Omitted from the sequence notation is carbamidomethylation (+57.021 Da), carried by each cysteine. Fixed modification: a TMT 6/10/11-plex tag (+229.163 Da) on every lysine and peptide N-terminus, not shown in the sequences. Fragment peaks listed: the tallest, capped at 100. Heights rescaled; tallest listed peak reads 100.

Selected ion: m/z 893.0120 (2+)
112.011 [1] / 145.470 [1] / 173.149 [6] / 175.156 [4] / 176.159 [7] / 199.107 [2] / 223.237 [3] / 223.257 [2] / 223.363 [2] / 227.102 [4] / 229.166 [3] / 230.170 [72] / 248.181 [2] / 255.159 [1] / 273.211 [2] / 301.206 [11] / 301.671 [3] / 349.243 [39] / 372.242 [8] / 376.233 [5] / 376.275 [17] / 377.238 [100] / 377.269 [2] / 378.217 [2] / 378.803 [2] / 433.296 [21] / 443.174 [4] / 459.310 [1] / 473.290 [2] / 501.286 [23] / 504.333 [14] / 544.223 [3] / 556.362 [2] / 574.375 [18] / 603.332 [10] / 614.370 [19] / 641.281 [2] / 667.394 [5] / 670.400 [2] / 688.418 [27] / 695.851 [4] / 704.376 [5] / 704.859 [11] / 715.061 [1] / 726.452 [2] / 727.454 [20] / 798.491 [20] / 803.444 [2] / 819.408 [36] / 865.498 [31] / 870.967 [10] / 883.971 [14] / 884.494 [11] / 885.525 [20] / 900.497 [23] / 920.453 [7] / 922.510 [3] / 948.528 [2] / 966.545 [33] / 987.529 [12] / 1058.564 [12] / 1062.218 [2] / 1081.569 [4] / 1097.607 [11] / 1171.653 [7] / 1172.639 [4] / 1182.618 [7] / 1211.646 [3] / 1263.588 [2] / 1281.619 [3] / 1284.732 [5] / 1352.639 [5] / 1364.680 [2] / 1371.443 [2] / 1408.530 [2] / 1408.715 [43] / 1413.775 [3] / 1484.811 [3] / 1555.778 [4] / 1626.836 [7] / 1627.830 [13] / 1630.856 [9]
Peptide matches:
1. AAEILASPDNPTK | 99%
Elemental formula: C73[13C]8H135N17[15N]2O25
Cleavages seen: 11 of 12
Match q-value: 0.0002
From protein: Cofactor-independent phosphoglycerate mutase (DQK91_00455, A0A6M4XB28)
Position in protein: 205-217
Precursor neutral mass: 1784.009 Da
Fragment matches:
230.17	whole tag
273.21	a1
301.21	b1
372.24	b2
376.28	y1
459.31	y2-H2O
473.29	a3
501.29	b3
556.36	y3-H2O
574.38	y3
614.37	b4
688.42	y4
727.45	b5
798.49	b6
803.44	y5
884.49	precursor-NH3++
885.53	b7
900.50	y6
987.53	y7
1058.56	y8
1097.61	b9
1171.65	y9
1211.65	b10
1284.73	y10
1413.78	y11
1484.81	y12

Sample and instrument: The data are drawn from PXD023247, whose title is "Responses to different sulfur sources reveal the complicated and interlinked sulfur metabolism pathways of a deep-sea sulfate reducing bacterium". The sample material stems from Oceanidesulfovibrio marinus. Protease used: trypsin. Instrument used: Q Exactive Plus. Fragmentation used: HCD.